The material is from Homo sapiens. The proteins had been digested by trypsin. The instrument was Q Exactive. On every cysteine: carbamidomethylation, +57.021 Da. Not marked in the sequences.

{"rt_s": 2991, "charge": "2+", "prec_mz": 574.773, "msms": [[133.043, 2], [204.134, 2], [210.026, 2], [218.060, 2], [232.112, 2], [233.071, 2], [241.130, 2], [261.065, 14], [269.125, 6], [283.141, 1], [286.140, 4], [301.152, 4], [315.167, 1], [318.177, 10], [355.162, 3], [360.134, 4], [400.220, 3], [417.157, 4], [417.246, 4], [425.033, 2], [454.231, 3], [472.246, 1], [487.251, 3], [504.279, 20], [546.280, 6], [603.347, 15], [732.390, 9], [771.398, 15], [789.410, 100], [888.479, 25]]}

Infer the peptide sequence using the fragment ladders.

The neutral mass calculated from the precursor m/z 574.773 and charge 2+ is 1147.531 Da.

Reading from the C-terminal end, the y series starts at water plus a proton (19.018):
y2 204.134: +185.116 = perhaps G + K (order unknown)
y3 318.177: +114.043 = N
y4 417.246: +99.069 = V
y5 504.279: +87.033 = S
y6 603.347: +99.068 = V
y7 732.390: +129.043 = E
y8 789.410: +57.020 = G
y9 888.479: +99.069 = V
MH+ - last y ion: 260.06 = residues left unassigned

b series, N-terminal residue first, counted from a proton (1.007):
b? 261.065: +260.058 = residues left unassigned
b? 360.134: +99.069 = V
b? 417.157: +57.023 = G

These singly charged ions give only part of the sequence: [260.058]VGEVSVN[185.116].

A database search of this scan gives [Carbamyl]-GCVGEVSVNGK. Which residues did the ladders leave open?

Gap 260.058 -> [Carbamyl]-GC[Carbamidomethyl] (260.058)
Gap 185.116 -> GK (185.116)
Peptide mass: 1147.529 Da (calculated).

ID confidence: 90%
Annotation: 133.043 [imm. C(cam)]; 204.134 [y2]; 233.071 [a2]; 261.065 [b2]; 286.140 [internal VGE]; 301.152 [y3-NH3]; 318.177 [y3]; 360.134 [b3]; 400.220 [y4-NH3]; 417.157 [b4]; 417.246 [y4]; 487.251 [y5-NH3]; 504.279 [y5]; 603.347 [y6]; 732.390 [y7]; 771.398 [y8-H2O]; 789.410 [y8]; 888.479 [y9]